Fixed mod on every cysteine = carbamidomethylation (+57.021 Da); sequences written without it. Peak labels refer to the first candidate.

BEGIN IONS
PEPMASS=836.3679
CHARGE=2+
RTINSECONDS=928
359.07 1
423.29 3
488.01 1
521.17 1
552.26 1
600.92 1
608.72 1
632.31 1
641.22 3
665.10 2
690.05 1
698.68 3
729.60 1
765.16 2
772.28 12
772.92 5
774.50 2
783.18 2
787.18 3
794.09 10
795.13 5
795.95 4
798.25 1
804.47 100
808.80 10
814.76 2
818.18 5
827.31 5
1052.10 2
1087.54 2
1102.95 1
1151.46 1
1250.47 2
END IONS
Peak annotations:
y3 +TM[Oxidation]R	423.29
y6 +ELE	794.09
y10^2	641.22
y11^2 +D	698.68
prec-H2O^2	827.31
y6 M+1	795.13
Match: M[Oxidation]EDETQKELETM[Oxidation]R (confidence 90%)
Molecular formula: C65H110N18O29S2
Bond coverage: 4 of 12
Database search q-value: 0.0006
Protein: Phosphatidylinositol transfer protein beta isoform (PITPNB, P48739)
Position in protein: 246-258
Organism: Homo sapiens
Measured neutral mass: 1670.721 Da

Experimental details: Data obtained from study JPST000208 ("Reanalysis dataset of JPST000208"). Species: Homo sapiens. Digested with trypsin. Note that the instrument was LTQ Orbitrap Velos. MS2 resolution: low (0.5 m/z tolerance).